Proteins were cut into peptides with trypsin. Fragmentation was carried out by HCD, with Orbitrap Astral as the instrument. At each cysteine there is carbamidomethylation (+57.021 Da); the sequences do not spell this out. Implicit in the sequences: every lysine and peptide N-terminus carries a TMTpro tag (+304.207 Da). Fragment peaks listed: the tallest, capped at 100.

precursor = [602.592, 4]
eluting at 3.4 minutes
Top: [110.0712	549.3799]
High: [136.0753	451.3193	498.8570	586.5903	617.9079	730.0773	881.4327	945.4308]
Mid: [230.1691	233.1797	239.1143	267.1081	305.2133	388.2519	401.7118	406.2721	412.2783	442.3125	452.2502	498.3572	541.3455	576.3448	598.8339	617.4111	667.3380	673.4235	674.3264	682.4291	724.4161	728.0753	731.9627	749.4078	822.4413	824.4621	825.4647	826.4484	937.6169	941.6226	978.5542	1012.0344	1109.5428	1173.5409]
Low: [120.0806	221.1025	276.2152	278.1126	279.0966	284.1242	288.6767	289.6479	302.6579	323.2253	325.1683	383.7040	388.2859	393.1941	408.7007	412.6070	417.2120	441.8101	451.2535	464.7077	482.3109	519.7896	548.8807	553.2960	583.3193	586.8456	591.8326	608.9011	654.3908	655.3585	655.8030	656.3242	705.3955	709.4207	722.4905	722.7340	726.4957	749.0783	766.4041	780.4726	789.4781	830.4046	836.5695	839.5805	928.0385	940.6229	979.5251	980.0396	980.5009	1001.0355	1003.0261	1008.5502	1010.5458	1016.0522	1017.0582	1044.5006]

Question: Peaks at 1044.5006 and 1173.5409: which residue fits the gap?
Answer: The residue matching the gap of 129.0403 is glutamate (E), residue mass 129.0426.

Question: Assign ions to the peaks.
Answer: 451.3193 = y1, 442.3125 = y2^2+, 498.8570 = y3^2+, 549.3799 = y4^2+, 617.9079 = y5^2+, 412.2783 = y5^3+, 682.4291 = y6^2+, 731.9627 = y7^2+, 789.4781 = y8^2+, 928.0385 = y10^2+, 978.5542 = y11^2+, 452.2502 = b1, 553.2960 = b2, 667.3380 = b3, 830.4046 = b4, 945.4308 = b5, 1044.5006 = b6, 1173.5409 = b7, 655.8030 = b8^2+, 608.9011 = y5-H2O^2+, 673.4235 = y6-H2O^2+, 780.4726 = y8-H2O^2+, 766.4041 = b4-CH4SO, 881.4327 = b5-CH4SO, 980.5009 = b6-CH4SO, 1109.5428 = b7-CH4SO, 586.5903 = prec-CH4SO^4+, 221.1025 = internal HT-H2O, 239.1143 = internal HT, 267.1081 = internal EH, 278.1126 = internal NY, 279.0966 = internal YD, 110.0712 = immonium H, 136.0753 = immonium Y, 305.2133 = cleaved tag, 586.8456 = prec-CH4SO^4+ iso1

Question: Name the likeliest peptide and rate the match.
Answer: M[Oxidation]TNYDVEHTIKK
Match probability: 99%